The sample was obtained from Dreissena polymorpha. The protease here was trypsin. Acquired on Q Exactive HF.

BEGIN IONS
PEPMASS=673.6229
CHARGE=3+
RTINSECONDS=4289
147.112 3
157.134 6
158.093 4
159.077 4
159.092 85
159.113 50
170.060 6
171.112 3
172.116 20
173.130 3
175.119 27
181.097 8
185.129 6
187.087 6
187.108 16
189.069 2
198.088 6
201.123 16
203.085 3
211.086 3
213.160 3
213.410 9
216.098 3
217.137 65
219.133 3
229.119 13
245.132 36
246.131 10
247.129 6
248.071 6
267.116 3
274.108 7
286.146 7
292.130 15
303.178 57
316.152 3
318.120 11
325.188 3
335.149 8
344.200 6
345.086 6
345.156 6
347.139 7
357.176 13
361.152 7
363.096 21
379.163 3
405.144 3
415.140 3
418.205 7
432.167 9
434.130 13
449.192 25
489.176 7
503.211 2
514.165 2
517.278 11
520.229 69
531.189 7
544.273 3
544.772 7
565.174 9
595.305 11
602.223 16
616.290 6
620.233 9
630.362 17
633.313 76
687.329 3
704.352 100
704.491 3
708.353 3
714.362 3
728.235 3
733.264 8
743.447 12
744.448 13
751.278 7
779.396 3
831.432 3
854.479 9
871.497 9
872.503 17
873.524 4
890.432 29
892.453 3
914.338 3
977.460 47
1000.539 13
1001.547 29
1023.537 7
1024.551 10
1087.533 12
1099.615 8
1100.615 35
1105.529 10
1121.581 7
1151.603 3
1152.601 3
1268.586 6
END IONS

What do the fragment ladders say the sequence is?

Precursor m/z 673.6229, charge 3+, neutral mass 2017.847 Da.

y series, read from the C-terminus, beginning at water plus a proton (19.018):
y1 175.119: +156.101 = R
y2 335.149: +160.030 = C(+57.02)
y3 449.192: +114.043 = N
y4 520.229: +71.037 = A
y5 633.313: +113.084 = L/I
y6 704.352: +71.039 = A
y7 890.432: +186.080 = W
y8 977.460: +87.028 = S
y9 1105.529: +128.069 = Q
y10 1268.586: +163.057 = Y
Gap from the last y ion to MH+: 750.27 = a gap, not read here

The b ladder begins at 1.007 (a proton) and is read from the N-terminus:
b2 187.108: +186.101 = a gap that could be S + V
b3 347.139: +160.031 = C(+57.02)
b? 620.233: +273.094 = a gap that could be S + W
b? 751.278: +131.045 = M
b? 914.338: +163.060 = Y

Reading, N- to C-terminus: <gap 186.101>C(cam)<gap 273.094>MYQSWALANC(cam)R (unresolved stretches are given as masses). L is written for L/I.

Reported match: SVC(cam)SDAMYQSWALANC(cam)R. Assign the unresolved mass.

SV accounts for the 186.101 gap (calc. 186.100).
SDA accounts for the 273.094 gap (calc. 273.096).
Peptide mass: 2017.844 Da (calculated).

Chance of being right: 99%
Fragment annotation: 175.119 (y1), 335.149 (y2), 449.192 (y3), 520.229 (y4), 633.313 (y5), 704.352 (y6), 890.432 (y7), 977.460 (y8), 1105.529 (y9), 1268.586 (y10), 187.108 (b2), 347.139 (b3), 620.233 (b6), 751.278 (b7), 914.338 (b8), 158.093 (y1-NH3), 318.120 (y2-NH3), 432.167 (y3-NH3), 616.290 (y5-NH3), 687.329 (y6-NH3), 531.189 (b5-H2O), 602.223 (b6-H2O), 733.264 (b7-H2O), 159.113 (a2), 157.134 (AL-CO internal), 185.129 (AL internal), 198.088 (QS-H2O internal), 203.085 (AM internal), 216.098 (QS internal), 248.071 (C(cam)S internal), 292.130 (YQ internal), 345.086 (C(cam)SD-H2O internal), 345.156 (SWA internal), 361.152 (YQS-H2O internal), 363.096 (C(cam)SD internal), 379.163 (YQS internal), 405.144 (SDAM internal), 159.092 (W immonium)